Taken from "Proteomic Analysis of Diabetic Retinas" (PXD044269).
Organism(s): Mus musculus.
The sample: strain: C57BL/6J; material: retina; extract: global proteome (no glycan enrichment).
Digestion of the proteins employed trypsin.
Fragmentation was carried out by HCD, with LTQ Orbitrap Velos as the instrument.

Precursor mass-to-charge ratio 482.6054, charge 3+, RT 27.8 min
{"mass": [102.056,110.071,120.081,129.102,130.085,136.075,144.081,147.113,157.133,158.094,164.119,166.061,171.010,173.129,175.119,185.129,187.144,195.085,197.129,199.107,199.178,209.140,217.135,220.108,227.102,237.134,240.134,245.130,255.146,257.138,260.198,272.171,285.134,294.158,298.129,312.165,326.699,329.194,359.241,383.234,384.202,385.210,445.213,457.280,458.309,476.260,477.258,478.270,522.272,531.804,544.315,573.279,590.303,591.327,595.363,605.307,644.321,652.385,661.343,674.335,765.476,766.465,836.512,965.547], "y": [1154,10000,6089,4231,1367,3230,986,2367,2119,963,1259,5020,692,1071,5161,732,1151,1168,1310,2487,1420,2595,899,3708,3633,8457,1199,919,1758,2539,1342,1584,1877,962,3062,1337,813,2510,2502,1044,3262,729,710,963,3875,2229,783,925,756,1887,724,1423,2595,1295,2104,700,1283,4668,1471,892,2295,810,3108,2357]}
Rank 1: VHFPEALGHVALR (confidence 0.99)
Modified residues: none | Elemental formula: C67H104N20O16 | Monoisotopic mass: 1444.7939 Da | Precursor mass error: +0.3 ppm | Bond coverage: 10 of 12 | Protein: Membrane-associated phosphatidylinositol transfer protein 1 (Pitpnm1, O35954) | Location: 466-478 | Taxon: Mus musculus | Residues the ladder does not order: V1-H2, A11-L12
Fragment ions:
- 110.07: H immonium
- 237.13: b2
- 120.08: F immonium
- 175.12: y1
- 652.39: y6
- 458.31: y4
- 227.10: internal PE
- 384.20: b3
- 836.51: y8
- 209.14: a2
- 257.14: internal HF-CO
- 359.24: y3
- 199.11: internal PE-CO
- 965.55: y9
- 765.48: y7
- 157.13: internal AL-CO
- 595.36: y5
- 531.80: y10^2
- 285.13: internal HF
- 195.09: internal GH
- 102.06: E immonium
- 383.23: y7^2
- 158.09: y1-NH3
- 294.16: internal GHV
- 245.13: internal FP
- 217.14: internal FP-CO
- 326.70: y6^2
- 185.13: internal AL
- 605.31: internal PEALGH
Probable second peptide in the scan: SKLESELANFGPR, 3+, precursor 483.26. Ions: y2 272.17, y3 329.19, y4 476.26, y5 590.30, y6 661.34, b6 674.34